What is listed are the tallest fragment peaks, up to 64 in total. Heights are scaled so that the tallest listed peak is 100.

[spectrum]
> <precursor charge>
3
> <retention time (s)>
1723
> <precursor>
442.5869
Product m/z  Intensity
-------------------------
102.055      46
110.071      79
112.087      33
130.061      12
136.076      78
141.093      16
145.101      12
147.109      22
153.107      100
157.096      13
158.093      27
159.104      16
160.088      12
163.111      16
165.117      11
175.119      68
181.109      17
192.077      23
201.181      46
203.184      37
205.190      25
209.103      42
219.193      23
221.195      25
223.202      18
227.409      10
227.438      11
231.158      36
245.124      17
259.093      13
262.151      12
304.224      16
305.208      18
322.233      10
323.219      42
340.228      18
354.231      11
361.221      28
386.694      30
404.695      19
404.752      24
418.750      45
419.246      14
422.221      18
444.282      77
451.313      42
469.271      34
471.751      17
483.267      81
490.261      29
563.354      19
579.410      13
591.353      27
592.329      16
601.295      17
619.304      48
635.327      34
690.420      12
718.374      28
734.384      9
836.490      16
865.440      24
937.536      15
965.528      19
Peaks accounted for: 483.267: b5++, 175.119: y1, 619.304: y5, 102.055: imm(E), 418.750: b4++, 231.158: b1++, 112.087: imm(R-NH3), 490.261: y4, 361.221: y3, 718.374: y6, 591.353: b2-NH3, 158.093: y1-NH3, 865.440: y7, 965.528: b5, 601.295: y5-H2O, 245.124: y2-NH3, 836.490: b4, 937.536: a5, 262.151: y2, 690.420: b3-NH3, 354.231: b3++
Candidate: [iTRAQ8plex]-RFVEEVSR, very strong, 99%
Modified residues: an iTRAQ 8-plex tag on the N-terminus; Formula: C51[13C]7H96N17[15N]O17; Mass error: -1.3 ppm; Share of listed intensity explained: 36%; Cleavages seen: 7 of 7; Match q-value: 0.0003; From protein: Collagen type VI alpha 2 chain (COL6A2, A0A8C2P5N3); Position in protein: 927-934; Precursor neutral mass: 1324.739 Da

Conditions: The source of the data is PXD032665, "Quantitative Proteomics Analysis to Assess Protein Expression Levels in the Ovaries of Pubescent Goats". Sample: Capra hircus. Conditions of this sample: strain: Anhui white goat; material: ovary; itraq mix: prepubertal and pubertal ovaries. The proteins were cleaved with trypsin. The instrument in this experiment was Q Exactive HF.